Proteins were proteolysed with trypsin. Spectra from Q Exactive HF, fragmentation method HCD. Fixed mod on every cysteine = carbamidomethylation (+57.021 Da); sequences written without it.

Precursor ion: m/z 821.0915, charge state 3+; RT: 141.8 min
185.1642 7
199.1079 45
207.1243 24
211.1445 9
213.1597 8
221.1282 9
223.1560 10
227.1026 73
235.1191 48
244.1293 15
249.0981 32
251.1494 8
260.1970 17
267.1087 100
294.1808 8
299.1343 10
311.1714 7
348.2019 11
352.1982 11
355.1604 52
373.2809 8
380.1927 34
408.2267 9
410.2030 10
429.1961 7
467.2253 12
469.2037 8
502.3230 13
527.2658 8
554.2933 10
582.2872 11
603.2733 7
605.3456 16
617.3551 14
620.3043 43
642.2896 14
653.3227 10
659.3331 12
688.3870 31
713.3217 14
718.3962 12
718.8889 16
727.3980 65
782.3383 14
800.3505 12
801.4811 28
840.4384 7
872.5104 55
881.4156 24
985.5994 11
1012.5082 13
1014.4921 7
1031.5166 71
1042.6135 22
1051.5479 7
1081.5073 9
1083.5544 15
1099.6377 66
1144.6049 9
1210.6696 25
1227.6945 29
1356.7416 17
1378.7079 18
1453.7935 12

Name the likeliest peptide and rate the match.
(+42.01)-SHIFDASVLAPHIPSNLPDNFK (confidence 99%)

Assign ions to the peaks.
b2-18 (249.10), b2 (267.11), y2 (294.18), int PSN (299.13), int PHI (348.20), a3 (352.20), b3 (380.19), y3 (408.23), b4 (527.27), y5-17 (603.27), y5 (620.30), b5 (642.29), b12^2 (659.33), b6 (713.32), b7-18 (782.34), b7 (800.35), b8-18 (881.42), b9 (1012.51), y9-17 (1014.49), y9 (1031.52), b10 (1083.55), y10 (1144.60), y12 (1378.71)

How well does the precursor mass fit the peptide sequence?
Taking 821.0885 as the calculated m/z, the error equals +3.6 ppm.